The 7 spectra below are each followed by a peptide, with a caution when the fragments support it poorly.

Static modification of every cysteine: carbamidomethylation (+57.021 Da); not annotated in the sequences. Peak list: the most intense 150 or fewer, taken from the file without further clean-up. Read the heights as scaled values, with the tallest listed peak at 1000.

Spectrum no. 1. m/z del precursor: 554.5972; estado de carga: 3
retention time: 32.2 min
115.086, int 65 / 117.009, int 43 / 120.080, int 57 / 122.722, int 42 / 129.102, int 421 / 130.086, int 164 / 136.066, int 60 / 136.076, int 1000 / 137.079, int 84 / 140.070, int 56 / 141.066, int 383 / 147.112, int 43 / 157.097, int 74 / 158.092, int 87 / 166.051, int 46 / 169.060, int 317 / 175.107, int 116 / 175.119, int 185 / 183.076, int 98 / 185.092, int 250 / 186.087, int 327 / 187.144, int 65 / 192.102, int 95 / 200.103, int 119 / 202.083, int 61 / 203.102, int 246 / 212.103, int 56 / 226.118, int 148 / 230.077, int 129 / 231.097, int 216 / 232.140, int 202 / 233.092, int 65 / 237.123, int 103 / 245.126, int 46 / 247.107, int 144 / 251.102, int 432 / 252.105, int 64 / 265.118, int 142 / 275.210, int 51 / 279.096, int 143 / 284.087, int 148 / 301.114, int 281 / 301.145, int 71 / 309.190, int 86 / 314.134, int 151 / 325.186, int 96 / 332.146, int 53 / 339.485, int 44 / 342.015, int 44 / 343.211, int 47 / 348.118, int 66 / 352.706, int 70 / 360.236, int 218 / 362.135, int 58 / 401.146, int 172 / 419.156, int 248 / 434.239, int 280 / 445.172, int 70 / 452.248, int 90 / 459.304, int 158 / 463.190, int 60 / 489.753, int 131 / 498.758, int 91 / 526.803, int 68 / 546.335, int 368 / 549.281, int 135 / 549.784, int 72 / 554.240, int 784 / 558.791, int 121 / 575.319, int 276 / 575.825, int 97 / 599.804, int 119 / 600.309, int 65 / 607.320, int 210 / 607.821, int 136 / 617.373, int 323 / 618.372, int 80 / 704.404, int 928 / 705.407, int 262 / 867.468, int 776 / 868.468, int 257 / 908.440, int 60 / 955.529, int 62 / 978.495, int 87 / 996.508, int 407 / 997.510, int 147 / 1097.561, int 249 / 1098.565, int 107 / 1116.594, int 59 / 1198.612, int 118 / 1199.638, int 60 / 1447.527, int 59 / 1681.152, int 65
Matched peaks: 136.076: imm(Y), 137.079: imm(Y) 13C, 158.092: a2, 169.060: b2-NH3, 175.107: internal TT-CO, 175.119: y1, 185.092: internal TT-H2O, 186.087: b2, 202.083: internal ND-CO, 203.102: internal TT, 230.077: internal ND, 231.097: internal TE, 232.140: y2, 233.092: internal YS-H2O, 237.123: internal YT-CO, 247.107: internal YT-H2O, 251.102: internal YS, 252.105: internal YS 13C, 265.118: internal YT, 279.096: internal DY, 284.087: b3-NH3, 301.114: b3, 309.190: y6++, 314.134: internal TTE-H2O, 332.146: internal TTE, 343.211: y3-NH3, 352.706: y7++, 360.236: y3, 434.239: y8++, 459.304: y4, 489.753: y9-H2O++, 498.758: y9++, 546.335: y5, 549.281: y10++, 549.784: y10++ 13C, 599.804: y11++, 600.309: y11++ 13C, 617.373: y6, 618.372: y6 13C, 704.404: y7, 705.407: y7 13C, 867.468: y8, 868.468: y8 13C, 978.495: y9-H2O, 996.508: y9, 997.510: y9 13C, 1097.561: y10, 1098.565: y10 13C, 1198.612: y11
Peptide: ANDYTTEYSASVKGR (99%)
Calculated mass: 1660.7693 Da
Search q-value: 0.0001
Neutral mass: 1660.770 Da
Stretches of unproven order: A1-N2

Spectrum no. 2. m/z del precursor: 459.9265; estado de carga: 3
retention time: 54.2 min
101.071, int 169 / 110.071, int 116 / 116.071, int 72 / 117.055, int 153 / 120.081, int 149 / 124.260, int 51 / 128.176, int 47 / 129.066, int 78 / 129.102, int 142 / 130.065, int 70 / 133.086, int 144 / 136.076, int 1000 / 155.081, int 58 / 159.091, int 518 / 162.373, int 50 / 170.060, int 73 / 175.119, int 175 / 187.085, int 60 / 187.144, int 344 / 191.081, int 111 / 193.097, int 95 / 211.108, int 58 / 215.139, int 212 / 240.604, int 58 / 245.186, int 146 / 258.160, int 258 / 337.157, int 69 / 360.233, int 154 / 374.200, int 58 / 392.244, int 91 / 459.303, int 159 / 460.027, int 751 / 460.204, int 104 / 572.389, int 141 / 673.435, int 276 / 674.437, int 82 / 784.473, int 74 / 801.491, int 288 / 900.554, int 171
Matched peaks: 101.071: a2, 129.066: b2, 136.076: imm(Y), 159.091: imm(W), 175.119: y1, 187.144: internal TL-CO, 215.139: internal TL, 360.233: y3, 392.244: y7-H2O++, 572.389: y5, 673.435: y6, 674.437: y6 13C, 784.473: y7-NH3, 801.491: y7, 900.554: y8
Peptide: AGYWVQTLVGKR (99%)
Calculated mass: 1376.7565 Da
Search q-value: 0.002
Neutral mass: 1376.758 Da
Stretches of unproven order: A1-G2, Y3-W4, L8-V9, G10-K11

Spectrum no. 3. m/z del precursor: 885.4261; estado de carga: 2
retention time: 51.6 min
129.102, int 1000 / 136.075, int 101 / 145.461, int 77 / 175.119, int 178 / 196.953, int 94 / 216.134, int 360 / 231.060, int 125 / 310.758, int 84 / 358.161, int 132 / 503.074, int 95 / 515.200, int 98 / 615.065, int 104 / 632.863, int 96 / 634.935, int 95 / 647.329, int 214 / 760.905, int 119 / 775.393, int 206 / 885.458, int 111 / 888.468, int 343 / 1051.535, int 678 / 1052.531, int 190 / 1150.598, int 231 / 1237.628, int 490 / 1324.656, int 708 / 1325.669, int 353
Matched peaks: 136.075: imm(Y), 175.119: y1, 216.134: internal SK, 231.060: b2, 515.200: b5-H2O, 647.329: y5, 775.393: y6, 888.468: y7, 1051.535: y8, 1052.531: y8 13C, 1150.598: y9, 1237.628: y10, 1324.656: y11, 1325.669: y11 13C
Peptide: DDSKSSVYLQMNNLR (99%)
Calculated mass: 1768.8414 Da
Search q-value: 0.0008
Neutral mass: 1768.838 Da
Stretches of unproven order: S3-K4, M11-L14

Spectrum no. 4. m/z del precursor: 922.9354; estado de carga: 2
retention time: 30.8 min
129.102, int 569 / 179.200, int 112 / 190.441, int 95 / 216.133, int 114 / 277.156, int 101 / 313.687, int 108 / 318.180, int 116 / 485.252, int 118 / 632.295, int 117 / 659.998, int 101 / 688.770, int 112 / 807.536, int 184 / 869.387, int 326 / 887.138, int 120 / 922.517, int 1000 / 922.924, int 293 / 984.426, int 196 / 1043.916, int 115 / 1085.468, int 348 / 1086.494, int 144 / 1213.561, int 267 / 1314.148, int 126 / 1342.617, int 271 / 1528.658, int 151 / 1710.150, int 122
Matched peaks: 216.133: internal SK, 485.252: b4-H2O, 632.295: b5, 869.387: y7, 984.426: y8, 1085.468: y9, 1213.561: y10, 1342.617: y11, 1528.658: y12
Peptide: TSKWEKTDSFSCNVR (90%)
Calculated mass: 1843.8523 Da
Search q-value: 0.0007
Neutral mass: 1843.856 Da
Stretches of unproven order: T1-K3, S9-R15

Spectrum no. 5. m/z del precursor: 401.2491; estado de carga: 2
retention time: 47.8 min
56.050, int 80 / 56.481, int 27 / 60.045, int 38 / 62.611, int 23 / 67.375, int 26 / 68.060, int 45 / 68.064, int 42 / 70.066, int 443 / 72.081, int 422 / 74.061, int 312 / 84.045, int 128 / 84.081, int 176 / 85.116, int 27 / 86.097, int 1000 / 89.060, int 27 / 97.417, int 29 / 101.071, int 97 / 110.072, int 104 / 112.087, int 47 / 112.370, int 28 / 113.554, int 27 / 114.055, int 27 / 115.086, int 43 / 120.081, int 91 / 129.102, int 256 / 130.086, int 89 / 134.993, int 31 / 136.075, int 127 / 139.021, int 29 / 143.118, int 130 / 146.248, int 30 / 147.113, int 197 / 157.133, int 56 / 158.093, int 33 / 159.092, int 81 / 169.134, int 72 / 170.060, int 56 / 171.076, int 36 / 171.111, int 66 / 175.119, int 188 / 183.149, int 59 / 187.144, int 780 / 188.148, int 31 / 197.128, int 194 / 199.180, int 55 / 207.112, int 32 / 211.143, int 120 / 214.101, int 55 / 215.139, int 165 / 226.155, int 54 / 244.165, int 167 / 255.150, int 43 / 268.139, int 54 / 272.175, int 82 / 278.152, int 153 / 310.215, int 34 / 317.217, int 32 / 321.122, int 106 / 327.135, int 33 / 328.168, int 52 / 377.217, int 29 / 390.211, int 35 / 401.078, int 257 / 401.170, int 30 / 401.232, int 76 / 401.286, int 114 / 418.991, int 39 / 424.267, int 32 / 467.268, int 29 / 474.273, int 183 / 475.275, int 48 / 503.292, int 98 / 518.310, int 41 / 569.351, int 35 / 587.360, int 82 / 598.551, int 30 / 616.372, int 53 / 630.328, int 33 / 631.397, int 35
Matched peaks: 70.066: imm(P), 72.081: imm(V), 74.061: a1, 84.081: imm(K-NH3), 86.097: imm(L/I), 129.102: y1-H2O, 130.086: y1-NH3, 147.113: y1, 183.149: internal IP-CO, 187.144: a2, 188.148: a2 13C, 197.128: b2-H2O, 211.143: internal IP, 215.139: b2, 278.152: y2, 310.215: b3-H2O, 328.168: internal PVM, 377.217: y3, 474.273: y4, 475.275: y4 13C, 587.360: y5
Peptide: TIIPVMK (95%)
Calculated mass: 800.4830 Da
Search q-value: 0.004
Neutral mass: 800.484 Da
Stretches of unproven order: T1-I2

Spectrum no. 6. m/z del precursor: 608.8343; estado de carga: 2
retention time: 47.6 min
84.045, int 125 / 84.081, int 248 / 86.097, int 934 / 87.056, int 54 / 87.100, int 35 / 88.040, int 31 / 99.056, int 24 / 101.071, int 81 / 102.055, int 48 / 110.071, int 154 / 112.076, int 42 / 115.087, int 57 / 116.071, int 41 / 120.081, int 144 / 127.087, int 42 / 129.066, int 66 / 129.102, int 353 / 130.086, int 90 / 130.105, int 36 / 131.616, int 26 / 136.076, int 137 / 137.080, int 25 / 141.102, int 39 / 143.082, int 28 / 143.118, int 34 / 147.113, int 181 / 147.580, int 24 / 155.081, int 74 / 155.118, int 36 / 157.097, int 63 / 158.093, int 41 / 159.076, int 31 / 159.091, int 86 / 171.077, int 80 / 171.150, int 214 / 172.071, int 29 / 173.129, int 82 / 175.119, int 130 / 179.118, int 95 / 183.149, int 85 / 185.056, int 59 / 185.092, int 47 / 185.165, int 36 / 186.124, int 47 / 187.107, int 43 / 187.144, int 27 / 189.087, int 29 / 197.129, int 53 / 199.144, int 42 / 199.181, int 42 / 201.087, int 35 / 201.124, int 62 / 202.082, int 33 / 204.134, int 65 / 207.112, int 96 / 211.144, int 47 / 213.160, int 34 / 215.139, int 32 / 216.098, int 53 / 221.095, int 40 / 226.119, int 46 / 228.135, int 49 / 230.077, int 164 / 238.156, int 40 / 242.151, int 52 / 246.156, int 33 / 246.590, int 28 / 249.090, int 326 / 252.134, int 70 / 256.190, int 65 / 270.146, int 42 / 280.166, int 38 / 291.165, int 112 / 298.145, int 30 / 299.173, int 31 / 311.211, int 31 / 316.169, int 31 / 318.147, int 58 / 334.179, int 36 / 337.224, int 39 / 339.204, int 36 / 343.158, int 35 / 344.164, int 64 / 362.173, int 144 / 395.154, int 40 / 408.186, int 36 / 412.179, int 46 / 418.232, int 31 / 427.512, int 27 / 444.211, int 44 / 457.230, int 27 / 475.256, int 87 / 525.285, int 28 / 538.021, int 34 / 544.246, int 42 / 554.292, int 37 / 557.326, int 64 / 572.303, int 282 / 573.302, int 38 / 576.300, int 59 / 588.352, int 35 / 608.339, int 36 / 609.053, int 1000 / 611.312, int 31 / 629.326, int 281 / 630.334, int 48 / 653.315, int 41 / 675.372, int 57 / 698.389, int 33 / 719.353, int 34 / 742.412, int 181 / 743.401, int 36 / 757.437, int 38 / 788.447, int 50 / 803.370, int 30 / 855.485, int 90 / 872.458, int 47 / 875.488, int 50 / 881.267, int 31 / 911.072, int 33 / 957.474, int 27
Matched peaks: 84.081: imm(K-NH3), 86.097: imm(L/I), 87.100: imm(L/I) 13C, 129.102: y1-H2O, 130.086: y1-NH3, 130.105: y1-H2O 13C, 147.113: y1, 185.092: b2-CH4SO, 186.124: y2-H2O, 187.107: y2-NH3, 204.134: y2, 221.095: a2, 249.090: b2, 252.134: internal GPP, 291.165: y3, 334.179: a3, 344.164: b3-H2O, 362.173: b3, 475.256: b4, 554.292: y6-H2O, 572.303: y6, 573.302: y6 13C, 588.352: b5, 611.312: y7-H2O, 629.326: y7, 630.334: y7 13C, 742.412: b7, 855.485: y9
Peptide: M(+15.99)TLLLGPPSSGK (70%); else M(+15.99)TLILGPPSSGK (25%)
Neutral mass: 1215.654 Da

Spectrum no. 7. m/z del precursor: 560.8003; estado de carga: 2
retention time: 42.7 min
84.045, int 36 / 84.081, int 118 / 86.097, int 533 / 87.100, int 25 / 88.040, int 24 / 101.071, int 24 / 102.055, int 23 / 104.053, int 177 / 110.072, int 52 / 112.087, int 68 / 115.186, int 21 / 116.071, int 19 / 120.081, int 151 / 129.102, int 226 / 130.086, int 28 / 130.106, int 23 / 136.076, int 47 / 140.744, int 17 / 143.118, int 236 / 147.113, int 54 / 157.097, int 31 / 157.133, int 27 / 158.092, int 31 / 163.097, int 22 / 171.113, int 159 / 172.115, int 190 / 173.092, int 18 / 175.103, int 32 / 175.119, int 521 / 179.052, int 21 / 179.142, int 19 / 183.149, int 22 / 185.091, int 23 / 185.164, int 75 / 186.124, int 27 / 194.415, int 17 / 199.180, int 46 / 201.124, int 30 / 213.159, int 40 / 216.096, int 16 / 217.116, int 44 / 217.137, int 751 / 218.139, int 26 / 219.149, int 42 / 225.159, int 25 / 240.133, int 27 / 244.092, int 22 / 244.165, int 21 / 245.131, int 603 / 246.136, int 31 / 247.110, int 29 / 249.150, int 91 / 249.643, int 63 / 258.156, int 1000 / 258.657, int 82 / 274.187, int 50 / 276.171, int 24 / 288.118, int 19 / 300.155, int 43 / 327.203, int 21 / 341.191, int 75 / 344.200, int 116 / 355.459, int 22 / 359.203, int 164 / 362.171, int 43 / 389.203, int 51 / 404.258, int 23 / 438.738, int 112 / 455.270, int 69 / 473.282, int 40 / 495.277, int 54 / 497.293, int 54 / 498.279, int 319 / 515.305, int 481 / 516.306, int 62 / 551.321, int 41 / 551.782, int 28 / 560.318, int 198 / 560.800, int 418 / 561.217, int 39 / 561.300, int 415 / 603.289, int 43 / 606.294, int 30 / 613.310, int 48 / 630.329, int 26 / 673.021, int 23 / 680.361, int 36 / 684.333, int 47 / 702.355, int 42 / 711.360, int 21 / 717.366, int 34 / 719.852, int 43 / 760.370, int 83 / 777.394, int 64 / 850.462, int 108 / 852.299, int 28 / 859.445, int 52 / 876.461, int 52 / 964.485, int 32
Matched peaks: 86.097: imm(L/I), 87.100: imm(L/I) 13C, 88.040: imm(D), 104.053: imm(M), 112.087: imm(R-NH3), 120.081: imm(F), 157.097: internal PS-CO, 158.092: y1-NH3, 175.119: y1, 185.091: internal PS, 185.164: internal LV-CO, 213.159: internal LV, 217.137: a2, 218.139: a2 13C, 245.131: b2, 246.136: b2 13C, 249.150: y4-H2O++, 249.643: y4-NH3++, 258.156: y4++, 258.657: y4++ 13C, 341.191: internal PSR, 344.200: b3, 362.171: internal VFD, 389.203: y6++, 438.738: y7++, 495.277: y8++, 497.293: y4-H2O, 498.279: y4-NH3, 515.305: y4, 516.306: y4 13C, 560.800: precursor++, 561.300: precursor++ 13C, 606.294: b5, 613.310: y5-NH3, 630.329: y5, 760.370: y6-NH3, 777.394: y6, 859.445: y7-NH3, 876.461: y7
Peptide: MLVFDPSRR (99%)
Calculated mass: 1119.5859 Da
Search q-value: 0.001
Neutral mass: 1119.586 Da
Stretches of unproven order: P6-R8

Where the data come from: The sample was taken from Arabidopsis thaliana. The study identifies proteins that associate with MPK4 in Arabidopsis guard cells by anti-FLAG affinity purification followed by mass spectrometry. A bait-line immunoprecipitate is compared with a wild-type control immunoprecipitate from guard-cell-enriched epidermal peels. Candidate interactors were then tested by yeast two-hybrid. 500 epidermal peels ground in buffer; anti-FLAG bead immunoprecipitation with 3xFLAG peptide elution; SDS-PAGE, in-gel trypsin digestion, ZipTip desalting; nanoLC C18 (180 min gradient) on Q Exactive Plus, DDA top10 HCD. Experimental condition: treatment: bait: anti-FLAG immunoprecipitation; extract: anti-FLAG immunoprecipitate. The proteins underwent trypsin digestion. Note that fragmentation was by HCD.